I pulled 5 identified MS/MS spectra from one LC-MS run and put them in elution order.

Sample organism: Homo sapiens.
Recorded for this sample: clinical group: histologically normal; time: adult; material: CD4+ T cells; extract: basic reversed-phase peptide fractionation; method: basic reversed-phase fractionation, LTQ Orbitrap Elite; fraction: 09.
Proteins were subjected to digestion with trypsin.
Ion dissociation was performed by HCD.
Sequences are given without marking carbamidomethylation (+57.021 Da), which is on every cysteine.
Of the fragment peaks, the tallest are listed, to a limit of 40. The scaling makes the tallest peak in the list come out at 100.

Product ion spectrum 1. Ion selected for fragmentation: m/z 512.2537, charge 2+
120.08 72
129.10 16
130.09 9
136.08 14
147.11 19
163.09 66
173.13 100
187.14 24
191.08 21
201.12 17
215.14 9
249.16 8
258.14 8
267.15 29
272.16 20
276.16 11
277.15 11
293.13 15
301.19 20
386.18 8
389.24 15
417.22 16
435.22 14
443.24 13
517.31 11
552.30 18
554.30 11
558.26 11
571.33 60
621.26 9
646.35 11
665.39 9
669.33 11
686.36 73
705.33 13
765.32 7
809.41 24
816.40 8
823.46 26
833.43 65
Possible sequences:
1. [Carbamyl]-FFDNRPGK: 0.99
Mods: carbamylation on the N-terminus
Assignments: y6 686.36; Imm-F 120.08; a1 163.09; y7 833.43; y5 571.33; b1 191.08; y3 301.19; y1 147.11; y7++ 417.22; y1-H2O 129.10; y6-NH3 669.33; y5-NH3 554.30; y1-NH3 130.09; internal DNR 386.18; y7-NH3 816.40

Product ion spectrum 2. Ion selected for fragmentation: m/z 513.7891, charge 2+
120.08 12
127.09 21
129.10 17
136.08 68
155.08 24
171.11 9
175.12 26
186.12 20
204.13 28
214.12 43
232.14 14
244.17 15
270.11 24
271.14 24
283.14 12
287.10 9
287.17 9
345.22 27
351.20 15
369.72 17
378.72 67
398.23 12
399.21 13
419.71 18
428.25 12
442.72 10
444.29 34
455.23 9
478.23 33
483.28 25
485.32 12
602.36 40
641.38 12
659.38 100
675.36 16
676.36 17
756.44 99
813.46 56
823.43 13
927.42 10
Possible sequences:
1. [Carbamyl]-GLGPGSAVLGR: 0.99
Mods: carbamylation on the N-terminus
Assignments: y7 659.38; y8 756.44; y8++ 378.72; y9 813.46; b2 214.12; y6 602.36; y4 444.29; y3 345.22; y1 175.12; b3 271.14; internal GP 155.08; internal GP-CO 127.09; a2 186.12; y8-H2O++ 369.72; y2 232.14; y7-H2O 641.38; y9-H2O++ 398.23; internal LG 171.11

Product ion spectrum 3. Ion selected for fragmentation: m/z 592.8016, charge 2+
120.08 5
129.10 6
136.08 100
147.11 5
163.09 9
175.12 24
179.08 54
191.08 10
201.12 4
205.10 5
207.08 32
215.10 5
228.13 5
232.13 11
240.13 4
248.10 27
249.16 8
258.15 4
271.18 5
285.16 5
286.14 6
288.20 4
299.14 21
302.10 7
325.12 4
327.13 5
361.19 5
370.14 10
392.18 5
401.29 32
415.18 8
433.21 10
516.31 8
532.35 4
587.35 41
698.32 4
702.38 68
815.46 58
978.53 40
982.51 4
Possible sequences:
1. [Carbamyl]-YYIDADLLR: 0.99
Mods: carbamylation on the N-terminus
Assignments: Imm-Y 136.08; y6 702.38; y7 815.46; a1 179.08; y5 587.35; y8 978.53; y3 401.29; b1 207.08; y1 175.12; b2 370.14; internal IDAD 415.18; y4 516.31; internal DAD 302.10; internal YID 392.18; y2-NH3 271.18; y2 288.20

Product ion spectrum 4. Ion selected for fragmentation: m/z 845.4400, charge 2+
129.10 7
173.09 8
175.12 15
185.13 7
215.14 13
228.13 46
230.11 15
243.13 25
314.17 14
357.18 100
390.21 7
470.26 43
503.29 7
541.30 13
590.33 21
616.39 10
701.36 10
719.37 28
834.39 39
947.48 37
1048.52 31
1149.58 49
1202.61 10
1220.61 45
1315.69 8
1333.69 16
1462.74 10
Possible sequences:
1. [Carbamyl]-AIELATTLDESLTNR: 0.99
Mods: carbamylation on the N-terminus
Assignments: b3 357.18; y10 1149.58; b2 228.13; y11 1220.61; b4 470.26; y7 834.39; y8 947.48; y9 1048.52; y6 719.37; internal IE 243.13; y5 590.33; y12 1333.69; y1 175.12; internal ELA 314.17; internal TL 215.14; b5 541.30; y6-H2O 701.36; y13 1462.74; y11-H2O 1202.61; y12-H2O 1315.69; internal AT 173.09; internal LA 185.13; y4 503.29; y3 390.21

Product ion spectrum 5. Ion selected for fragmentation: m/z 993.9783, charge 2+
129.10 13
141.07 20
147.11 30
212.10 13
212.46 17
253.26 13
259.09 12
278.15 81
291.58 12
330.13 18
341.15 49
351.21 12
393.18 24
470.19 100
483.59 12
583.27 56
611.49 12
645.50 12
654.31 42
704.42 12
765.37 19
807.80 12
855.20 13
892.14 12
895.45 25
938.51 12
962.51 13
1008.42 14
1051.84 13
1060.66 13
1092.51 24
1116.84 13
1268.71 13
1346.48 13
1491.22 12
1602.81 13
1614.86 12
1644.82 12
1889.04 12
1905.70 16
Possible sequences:
1. [Carbamyl]-PAEELAQLWAAEELDMK: 0.99
Mods: carbamylation on the N-terminus
Assignments: b4 470.19; y2 278.15; b5 583.27; b3 341.15; b6 654.31; y1 147.11; b8 895.45; y9 1092.51; y3 393.18; b1 141.07; internal AEE 330.13; b2 212.10; y1-H2O 129.10; internal EE 259.09